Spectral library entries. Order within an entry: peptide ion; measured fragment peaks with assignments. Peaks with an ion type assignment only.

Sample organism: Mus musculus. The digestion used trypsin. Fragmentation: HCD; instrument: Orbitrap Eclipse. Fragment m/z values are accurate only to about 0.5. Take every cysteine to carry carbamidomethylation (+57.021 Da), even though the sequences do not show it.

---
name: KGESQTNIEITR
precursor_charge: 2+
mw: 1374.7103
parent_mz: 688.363
moz: [175.32,186.20,276.16,297.24,315.13,384.24,389.31,402.32,500.32,518.39,631.40,679.83,1044.52]
rel: [0.09,0.09,0.10,0.10,0.17,0.06,0.14,0.10,0.11,0.16,0.68,1.00,0.04]
assignment: ["y1","b2","y2","b3-18","b3","b4-18","y3","b4","y4-18","y4","y5 or b6","precursor-18^2","y9-17"]
Confidence in the match: 0.99

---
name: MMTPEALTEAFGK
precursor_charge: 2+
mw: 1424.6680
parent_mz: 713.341
moz: [187.08,235.14,263.15,351.18,364.13,422.19,531.92,582.30,652.21,704.39,765.29,836.60,965.53,1062.61,1063.48]
rel: [0.24,0.38,0.41,0.16,0.19,0.11,0.47,0.12,0.10,0.17,0.13,0.28,0.12,1.00,0.08]
assignment: ["y2-17","a2","b2","y3","b3","y4","y10^2","y11^2","y6","precursor-18^2","y7","y8","y9","y10","y10+i"]
Confidence in the match: 0.99